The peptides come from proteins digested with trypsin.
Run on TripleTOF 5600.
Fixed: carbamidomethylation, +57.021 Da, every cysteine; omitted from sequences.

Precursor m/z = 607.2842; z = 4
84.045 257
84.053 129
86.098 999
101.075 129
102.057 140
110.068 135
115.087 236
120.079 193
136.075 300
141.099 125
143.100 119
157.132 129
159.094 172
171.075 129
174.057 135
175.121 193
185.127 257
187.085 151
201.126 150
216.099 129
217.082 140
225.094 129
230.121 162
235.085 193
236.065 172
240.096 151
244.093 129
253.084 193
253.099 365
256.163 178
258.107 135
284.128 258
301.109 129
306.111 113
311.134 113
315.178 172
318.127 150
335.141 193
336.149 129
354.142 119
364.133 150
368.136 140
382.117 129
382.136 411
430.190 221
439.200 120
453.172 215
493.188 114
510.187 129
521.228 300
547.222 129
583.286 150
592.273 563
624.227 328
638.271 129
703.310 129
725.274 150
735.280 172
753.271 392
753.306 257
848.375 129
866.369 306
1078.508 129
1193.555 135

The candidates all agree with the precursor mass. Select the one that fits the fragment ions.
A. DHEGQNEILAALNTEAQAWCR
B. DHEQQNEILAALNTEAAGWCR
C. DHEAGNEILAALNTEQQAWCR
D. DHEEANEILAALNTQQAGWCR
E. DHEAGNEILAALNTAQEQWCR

C (DHEAGNEILAALNTEQQAWCR). Matching b and y ions: 4 for A, 4 for B, 10 for C, 4 for D and 8 for E.

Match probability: 99%
Identified fragments: 86.098: imm. L/I; 592.273: y4; 382.136: b3; 753.271: b7; 624.227: b6; 866.369: b8; 521.228: y3; 84.045: imm. E-18; 185.127: LA internal; 453.172: b4; 175.121: y1; 235.085: b2-18; 256.163: LAA internal; 159.094: imm. W; 735.280: b7-18; 240.096: EQ-18 internal; 318.127: y2-17; 368.136: b7-18^2+; 258.107: EQ internal; 510.187: b5; 703.310: y5-17; 848.375: y6; 1078.508: y19-18^2+; 157.132: LA-28 internal; 216.099: NT internal; 225.094: a2; 244.093: NE internal; 354.142: a3